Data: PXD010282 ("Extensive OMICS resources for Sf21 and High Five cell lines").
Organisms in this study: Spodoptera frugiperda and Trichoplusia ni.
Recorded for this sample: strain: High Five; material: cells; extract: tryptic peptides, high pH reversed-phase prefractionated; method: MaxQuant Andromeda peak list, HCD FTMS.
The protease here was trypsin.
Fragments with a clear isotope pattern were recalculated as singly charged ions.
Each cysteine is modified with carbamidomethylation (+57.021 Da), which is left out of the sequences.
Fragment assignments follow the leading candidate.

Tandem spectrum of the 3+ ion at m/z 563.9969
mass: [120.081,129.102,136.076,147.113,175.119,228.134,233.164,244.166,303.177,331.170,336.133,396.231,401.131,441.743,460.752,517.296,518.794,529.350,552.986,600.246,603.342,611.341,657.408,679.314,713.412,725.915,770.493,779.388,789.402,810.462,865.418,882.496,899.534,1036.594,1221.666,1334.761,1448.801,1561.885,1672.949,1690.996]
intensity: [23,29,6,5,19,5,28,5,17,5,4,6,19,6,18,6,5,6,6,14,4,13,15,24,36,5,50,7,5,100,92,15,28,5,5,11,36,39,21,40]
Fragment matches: 175.119 [y1]; 396.231 [b7++]; 460.752 [b8++]; 517.296 [b9++]; 529.350 [y4]; 611.341 [y10++]; 657.408 [y5]; 770.493 [y6]; 899.534 [y7]; 1036.594 [y8]; 1221.666 [y10]; 1334.761 [y11]; 1448.801 [y12]; 1561.885 [y13]
Best match: KLNIGQHELQQILR
Confidence: 99%
PTMs: none
Chemical formula: C74H128N24O21
Backbone bonds with an ion: 10 of 13
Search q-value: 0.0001
From protein: DNA-directed RNA polymerase subunit beta (LOC113494851, A0A7E5VLE3)
Position in protein: 407-420
Protein's organism: Trichoplusia ni
Observed mass: 1688.969 Da
Stretches of unproven order: G5-Q6, Q11-L13